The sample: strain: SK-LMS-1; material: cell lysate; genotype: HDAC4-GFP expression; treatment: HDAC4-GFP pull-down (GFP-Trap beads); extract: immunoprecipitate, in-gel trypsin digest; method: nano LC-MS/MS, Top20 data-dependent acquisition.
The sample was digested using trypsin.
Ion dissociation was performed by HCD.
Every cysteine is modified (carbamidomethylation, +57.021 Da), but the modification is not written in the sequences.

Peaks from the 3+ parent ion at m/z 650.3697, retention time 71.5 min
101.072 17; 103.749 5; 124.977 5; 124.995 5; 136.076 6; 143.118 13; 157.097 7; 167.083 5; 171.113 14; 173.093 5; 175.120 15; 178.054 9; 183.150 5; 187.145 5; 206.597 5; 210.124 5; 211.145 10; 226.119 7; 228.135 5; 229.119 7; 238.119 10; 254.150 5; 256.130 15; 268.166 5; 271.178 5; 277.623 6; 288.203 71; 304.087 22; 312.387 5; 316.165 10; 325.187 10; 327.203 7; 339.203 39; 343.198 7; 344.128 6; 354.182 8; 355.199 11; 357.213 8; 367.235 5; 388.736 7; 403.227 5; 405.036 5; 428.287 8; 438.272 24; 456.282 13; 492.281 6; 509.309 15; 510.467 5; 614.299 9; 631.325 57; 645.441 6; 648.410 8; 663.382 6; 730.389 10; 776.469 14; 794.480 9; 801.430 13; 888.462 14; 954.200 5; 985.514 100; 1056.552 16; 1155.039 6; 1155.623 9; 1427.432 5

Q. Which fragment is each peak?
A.
101.072 immonium Q
143.118 a2
171.113 b2
173.093 internal-AT
175.120 y1
183.150 internal-LP-CO
211.145 internal-LP
228.135 internal-QV
229.119 internal-DL
238.119 internal-APS-H2O
254.150 b3-H2O
256.130 internal-APS
268.166 internal-VAP
271.178 y2-NH3
288.203 y2
316.165 y5++
325.187 b4-H2O
339.203 internal-PLQ
343.198 b4
344.128 internal-PMD
355.199 internal-VAPS
357.213 internal-ATAL
403.227 y3
428.287 a5
438.272 b5-H2O
456.282 b5
509.309 internal-PLQVA
614.299 y5-NH3
631.325 y5
648.410 b7-H2O
730.389 y6
776.469 b8-H2O
794.480 b8
801.430 y7
888.462 y8
985.514 y9
1056.552 y10
1155.623 y11

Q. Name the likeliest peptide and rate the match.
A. VATALPLQVAPSAVPMDLR
P(correct): 99%

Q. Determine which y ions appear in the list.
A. y1, y2, y3, y5, y6, y7, y8, y9, y10 and y11.

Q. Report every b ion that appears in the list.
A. b2, b4, b5 and b8.